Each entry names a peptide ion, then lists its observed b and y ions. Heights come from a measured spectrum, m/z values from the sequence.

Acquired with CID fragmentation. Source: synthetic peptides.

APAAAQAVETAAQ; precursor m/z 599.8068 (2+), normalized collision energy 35
218.114 14 y2
240.134 1 b3
289.151 5 y3
311.171 3 b4
382.208 5 b5
390.198 15 y4
510.267 11 b6
519.241 45 y5
581.304 35 b7
618.309 11 y6
680.373 59 b8
689.346 11 y7
809.415 24 b9
817.405 19 y8
888.442 5 y9
910.463 14 b10
959.479 2 y10
981.500 41 b11
1052.537 100 b12

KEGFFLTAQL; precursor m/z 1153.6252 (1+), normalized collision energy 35
432.245 1 y4
462.235 3 b4
545.329 3 y5
609.303 12 b5
692.398 5 y6
722.387 49 b6
823.435 41 b7
839.466 1 y7
894.472 88 b8
896.488 4 y8
1022.531 100 b9
1025.530 6 y9

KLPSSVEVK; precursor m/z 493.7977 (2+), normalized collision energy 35
147.113 1 y1
242.186 11 b2
246.181 11 y2
371.211 1 b7^2
373.208 11 y7^2
375.224 1 y3
429.750 8 y8^2
648.356 2 y6
741.414 14 b7
745.409 100 y7
840.483 4 b8
858.493 18 y8

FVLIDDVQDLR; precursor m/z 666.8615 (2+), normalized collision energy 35
247.144 23 b2
288.203 12 y2
315.682 6 y5^2
360.228 33 b3
403.230 10 y3
473.312 12 b4
487.251 2 y8^2
531.289 18 y4
543.793 31 y9^2
588.339 7 b5
593.327 4 y10^2
630.357 9 y5
703.366 4 b6
745.384 20 y6
802.435 7 b7
860.411 100 y7
930.493 6 b8
973.495 61 y8
1045.520 10 b9
1086.579 59 y9
1158.604 4 b10

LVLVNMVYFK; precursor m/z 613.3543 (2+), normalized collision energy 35
213.160 27 b2
294.181 5 y2
326.244 18 b3
425.312 11 b4
457.245 23 y3
507.278 26 y8^2
539.355 3 b5
556.313 12 y4
670.396 5 b6
687.353 8 y5
769.464 9 b7
801.396 51 y6
900.465 36 y7
932.527 3 b8
1013.549 100 y8
1079.596 3 b9
1112.617 2 y9